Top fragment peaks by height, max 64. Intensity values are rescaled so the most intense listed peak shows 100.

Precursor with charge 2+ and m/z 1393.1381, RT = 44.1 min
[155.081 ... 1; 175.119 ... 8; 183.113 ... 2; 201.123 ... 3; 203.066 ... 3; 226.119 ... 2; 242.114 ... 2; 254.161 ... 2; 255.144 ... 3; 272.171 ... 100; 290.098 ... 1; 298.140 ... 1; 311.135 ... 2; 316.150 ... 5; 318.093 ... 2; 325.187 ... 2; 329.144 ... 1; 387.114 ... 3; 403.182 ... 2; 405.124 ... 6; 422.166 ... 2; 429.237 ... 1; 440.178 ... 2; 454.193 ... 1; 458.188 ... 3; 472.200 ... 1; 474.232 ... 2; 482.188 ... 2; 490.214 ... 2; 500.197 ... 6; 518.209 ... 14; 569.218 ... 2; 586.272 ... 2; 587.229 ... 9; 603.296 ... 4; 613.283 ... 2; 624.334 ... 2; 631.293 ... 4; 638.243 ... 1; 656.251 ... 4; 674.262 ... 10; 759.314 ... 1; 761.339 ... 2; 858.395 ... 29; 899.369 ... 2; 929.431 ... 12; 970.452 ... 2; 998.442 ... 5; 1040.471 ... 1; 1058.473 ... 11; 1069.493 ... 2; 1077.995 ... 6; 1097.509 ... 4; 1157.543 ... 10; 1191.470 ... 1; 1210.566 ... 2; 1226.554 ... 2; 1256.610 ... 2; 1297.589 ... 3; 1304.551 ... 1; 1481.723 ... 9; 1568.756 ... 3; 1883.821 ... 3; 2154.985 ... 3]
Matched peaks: y1 at 175.119 | y2 at 272.171 | y4 at 474.232 | y7 at 761.339 | y8 at 858.395 | y9 at 929.431 | y10 at 1058.473 | y11 at 1157.543 | y12 at 1256.610 | y14 at 1481.723 | y15 at 1568.756 | y21 at 2154.985 | y21 2+ at 1077.995 | b2 at 201.123 | b3 at 316.150 | b4 at 403.182 | b5 at 518.209 | b6 at 631.293 | b13 at 1304.551 | y2-H2O at 254.161 | y2-NH3 at 255.144 | y10-H2O at 1040.471 | y24-H2O 2+ at 1226.554 | b2-H2O at 183.113 | b3-H2O at 298.140 | b5-H2O at 500.197 | b6-H2O at 613.283 | a5 at 490.214 | a6 at 603.296 | int(PG) at 155.081 | int(SD) at 203.066 | int(PQ) at 226.119 | int(PGS) at 242.114 | int(SDS) at 290.098 | int(DSD) at 318.093 | int(PQV) at 325.187 | int(PGSS) at 329.144 | int(SDSD) at 405.124 | int(PGSSE) at 458.188 | int(PGTES) at 472.200 | int(PGSSEE) at 587.229 | int(PQVVEA) at 624.334
Rank 1: LSDSDIPGSSEESPQVVEAPGTESDPR [secure, 99%]
Formula: C114H181N31O50 | Precursor error: +1.5 ppm | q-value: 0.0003 | From protein: Rho guanine nucleotide exchange factor 18 (ARHGEF18, Q6ZSZ5) | Location: 953-979 | Species: Homo sapiens | Order taken from the database: L1-S2, P7-E12, P14-Q15, G21-E23, S24-D25

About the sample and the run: Material from Homo sapiens was analysed. Sample details: material: cells; health: clear cell renal cell carcinoma; treatment: anti-HIF2A pull-down. Enzyme used for proteolysis: trypsin. MS2 spectra: HCD, acquired on Q Exactive.